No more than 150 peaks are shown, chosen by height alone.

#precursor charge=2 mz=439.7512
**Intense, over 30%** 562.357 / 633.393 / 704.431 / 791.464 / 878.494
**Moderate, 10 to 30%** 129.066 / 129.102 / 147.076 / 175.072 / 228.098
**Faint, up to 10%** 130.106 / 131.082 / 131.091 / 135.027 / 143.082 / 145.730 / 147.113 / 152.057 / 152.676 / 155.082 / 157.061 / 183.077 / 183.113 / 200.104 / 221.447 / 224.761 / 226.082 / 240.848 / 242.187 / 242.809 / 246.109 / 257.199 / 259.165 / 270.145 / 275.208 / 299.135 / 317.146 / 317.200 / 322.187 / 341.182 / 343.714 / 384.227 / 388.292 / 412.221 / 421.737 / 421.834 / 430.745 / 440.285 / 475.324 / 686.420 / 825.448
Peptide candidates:
  SSAASSLKK (0.99)
Modified residues: none
Theoretical neutral mass: 877.4869 Da
Precursor error: +1.1 ppm
Cleavages seen: 8 of 8
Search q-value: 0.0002
Peaks accounted for:
| m/z | ion |
|---|---|
| 704.431 | y7 |
| 633.393 | y6 |
| 878.494 | precursor |
| 791.464 | y8 |
| 562.357 | y5 |
| 228.098 | b3-H2O |
| 147.076 | a2 |
| 129.102 | y1-H2O |
| 175.072 | b2 |
| 157.061 | b2-H2O |
| 475.324 | y4 |
| 275.208 | y2 |
| 430.745 | precursor-H2O++ |
| 317.200 | y6++ |
| 147.113 | y1 |
| 686.420 | y7-H2O |
| 242.187 | internal-LK |
| 299.135 | b4-H2O |
| 343.714 | y7-H2O++ |
| 246.109 | b3 |
| 143.082 | internal-AA |
| 388.292 | y3 |
| 257.199 | y2-H2O |
| 317.146 | b4 |
| 130.106 | y1-H2O 13C |

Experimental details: The sample was prepared from Homo sapiens. Conditions of this sample: material: primary tumor tissue (colon); clinical group: gastrointestinal stromal tumor; extract: HLA class I peptides (W6/32 immunoprecipitation). Enzyme field: none; sample not digested. Instrument of acquisition: Orbitrap Ascend.